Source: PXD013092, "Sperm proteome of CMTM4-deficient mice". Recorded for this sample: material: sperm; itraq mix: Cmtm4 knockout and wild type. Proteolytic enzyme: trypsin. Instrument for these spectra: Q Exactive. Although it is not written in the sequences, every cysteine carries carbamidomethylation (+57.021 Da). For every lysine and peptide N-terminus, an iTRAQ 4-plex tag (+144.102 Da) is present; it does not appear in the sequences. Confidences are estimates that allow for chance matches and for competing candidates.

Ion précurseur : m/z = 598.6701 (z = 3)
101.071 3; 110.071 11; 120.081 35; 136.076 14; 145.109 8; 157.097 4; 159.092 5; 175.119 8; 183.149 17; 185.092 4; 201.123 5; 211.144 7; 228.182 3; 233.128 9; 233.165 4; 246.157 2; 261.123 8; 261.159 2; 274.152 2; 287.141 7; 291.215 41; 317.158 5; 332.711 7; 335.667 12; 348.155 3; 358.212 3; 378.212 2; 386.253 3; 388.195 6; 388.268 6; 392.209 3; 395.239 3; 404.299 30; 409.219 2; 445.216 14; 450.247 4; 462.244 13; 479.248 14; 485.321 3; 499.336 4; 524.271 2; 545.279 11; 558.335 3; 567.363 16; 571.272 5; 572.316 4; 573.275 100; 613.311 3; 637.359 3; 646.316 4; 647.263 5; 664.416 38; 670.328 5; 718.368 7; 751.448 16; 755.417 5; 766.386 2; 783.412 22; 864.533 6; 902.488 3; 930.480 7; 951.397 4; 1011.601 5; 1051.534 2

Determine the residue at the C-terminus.
K = lysine.

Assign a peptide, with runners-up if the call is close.
GDAGQPLFLSPYIK
Confidence: 99%

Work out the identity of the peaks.
291.215  y1
404.299  y2
567.363  y3
664.416  y4
332.711  y4(2+)
751.448  y5
864.533  y6
1011.601  y7
317.158  b2
388.195  b3
445.216  b4
573.275  b5
670.328  b6
783.412  b7
930.480  b8
766.386  b7-NH3
545.279  a5
755.417  a7
902.488  a8
157.097  internal SP-CO
183.149  internal PL-CO
185.092  internal SP
201.123  internal LS
211.144  internal PL
233.128  internal PY-CO
233.165  internal LF-CO
261.123  internal PY
261.159  internal LF
348.155  internal SPY
358.212  internal PLF
101.071  imm. Q
120.081  imm. F
136.076  imm. Y
145.109  tag ion